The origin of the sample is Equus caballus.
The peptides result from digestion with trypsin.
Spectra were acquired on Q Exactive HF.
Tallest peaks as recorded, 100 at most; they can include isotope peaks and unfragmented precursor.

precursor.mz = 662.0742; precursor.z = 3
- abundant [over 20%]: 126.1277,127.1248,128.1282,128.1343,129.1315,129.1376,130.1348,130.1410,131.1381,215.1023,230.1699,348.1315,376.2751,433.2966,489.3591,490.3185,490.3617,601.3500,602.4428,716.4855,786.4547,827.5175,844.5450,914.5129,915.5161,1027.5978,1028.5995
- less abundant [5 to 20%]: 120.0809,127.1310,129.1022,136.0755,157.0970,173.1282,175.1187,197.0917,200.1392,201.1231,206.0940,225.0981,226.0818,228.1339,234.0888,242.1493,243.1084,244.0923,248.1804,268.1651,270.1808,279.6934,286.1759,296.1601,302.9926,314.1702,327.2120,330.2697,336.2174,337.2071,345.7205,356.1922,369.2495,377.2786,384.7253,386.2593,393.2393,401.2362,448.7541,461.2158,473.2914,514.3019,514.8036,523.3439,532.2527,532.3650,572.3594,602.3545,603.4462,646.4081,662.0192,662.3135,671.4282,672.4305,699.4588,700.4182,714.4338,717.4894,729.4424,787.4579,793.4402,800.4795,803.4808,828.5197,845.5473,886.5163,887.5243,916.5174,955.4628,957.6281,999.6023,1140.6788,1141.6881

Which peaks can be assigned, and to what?
y1 376.2751; y2 489.3591; y3 602.4428; y4 716.4855; y5 844.5450; y6 957.6281; b2 215.1023; b3 314.1702; b4 671.4282; b4²⁺ 336.2174; b5 786.4547; b6 914.5129; b7 1027.5978; b7²⁺ 514.3019; b8 1140.6788; y4-NH3 699.4588; y5-NH3 827.5175; b2-H2O 197.0917; b3-H2O 296.1601; b4-H2O²⁺ 327.2120; b5-H2O²⁺ 384.7253; b6-H2O²⁺ 448.7541; a3 286.1759; a6 886.5163; a7 999.6023; int(TV-CO) 173.1282; int(NL-CO) 200.1392; int(TV) 201.1231; int(NL) 228.1339; int(QL) 242.1493; int(QN) 243.1084; int(DQ) 244.0923; int(IQN) 356.1922; int(K(tmt)D) 473.2914; int(VK(tmt)D) 572.3594; int(K(tmt)DQ) 601.3500; int(VK(tmt)DQ) 700.4182; int(K(tmt)DQL) 714.4338; intact tag 230.1699; tag reporter 126.1277; tag reporter 127.1248; tag reporter 127.1310; tag reporter 128.1282; tag reporter 128.1343; tag reporter 129.1315; tag reporter 129.1376; tag reporter 130.1348; tag reporter 130.1410; tag reporter 131.1381; y1+i 377.2786; y2+i 490.3617; b7²⁺+i 514.8036; int(K(tmt)DQ)+i 602.3545; y3+i 603.4462; b4+i 672.4305; y4+i 717.4894; b5+i 787.4579; y5-NH3+i 828.5197; y5+i 845.5473; a6+i 887.5243; b6+i 915.5161; b6+2i 916.5174; b7+i 1028.5995; b8+i 1141.6881

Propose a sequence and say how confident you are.
(ac)-ATVK(tmt)DQLIQNLLK(tmt)
Match confidence: 99%

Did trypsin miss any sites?
The chain stayed uncut after K4, which makes 1.

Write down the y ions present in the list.
y1, y2, y3, y4, y5 and y6.